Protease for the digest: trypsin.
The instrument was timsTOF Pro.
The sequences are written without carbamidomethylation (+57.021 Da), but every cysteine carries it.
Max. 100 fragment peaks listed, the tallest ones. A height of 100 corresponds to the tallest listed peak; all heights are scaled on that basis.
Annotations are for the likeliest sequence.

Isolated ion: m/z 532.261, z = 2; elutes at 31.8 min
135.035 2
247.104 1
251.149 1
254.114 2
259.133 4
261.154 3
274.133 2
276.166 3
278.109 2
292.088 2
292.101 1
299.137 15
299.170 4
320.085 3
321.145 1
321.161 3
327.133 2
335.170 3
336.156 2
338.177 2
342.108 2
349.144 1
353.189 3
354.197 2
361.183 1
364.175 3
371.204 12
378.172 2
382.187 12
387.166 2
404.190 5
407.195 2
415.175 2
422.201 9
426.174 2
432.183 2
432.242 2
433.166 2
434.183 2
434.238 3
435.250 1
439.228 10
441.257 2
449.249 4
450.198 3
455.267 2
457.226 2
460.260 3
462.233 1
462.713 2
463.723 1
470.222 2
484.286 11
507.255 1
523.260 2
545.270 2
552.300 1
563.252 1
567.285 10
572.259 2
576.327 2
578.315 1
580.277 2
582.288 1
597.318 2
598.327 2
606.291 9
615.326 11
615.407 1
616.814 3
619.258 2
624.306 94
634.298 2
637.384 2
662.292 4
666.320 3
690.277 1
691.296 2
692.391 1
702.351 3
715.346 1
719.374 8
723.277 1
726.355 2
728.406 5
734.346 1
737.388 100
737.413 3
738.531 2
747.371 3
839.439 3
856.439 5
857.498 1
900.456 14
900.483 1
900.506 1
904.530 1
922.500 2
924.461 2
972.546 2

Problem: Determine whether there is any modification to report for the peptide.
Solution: No, there is none to report.

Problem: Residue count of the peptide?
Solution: Peptide length = 9 residues.

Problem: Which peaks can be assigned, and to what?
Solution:
* 276.166 = y(2)
* 439.228 = y(3)
* 567.285 = y(5)
* 624.306 = y(6)
* 737.388 = y(7)
* 900.456 = y(8)
* 327.133 = b(2)
* 606.291 = y(6)-H2O
* 719.374 = y(7)-H2O
* 422.201 = b(3)-H2O
* 299.137 = a(2)
* 523.260 = p-H2O^2
* 299.170 = int(IGGA)
* 336.156 = int(AYT)

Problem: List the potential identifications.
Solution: YYIGGAYTR
Certainty: near certain, 99%
Runners-up: n/a

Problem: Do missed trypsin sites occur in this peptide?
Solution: Count: 0.

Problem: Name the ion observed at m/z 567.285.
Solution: mz=567.285; ion=y(5); description=the last 5 residues (GAYTR), charge 1+

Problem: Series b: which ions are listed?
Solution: b2.

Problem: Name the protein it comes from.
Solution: Fibrinogen beta chain (fgb, A0A8C9XMH8, Sander lucioperca), residues 447 to 455.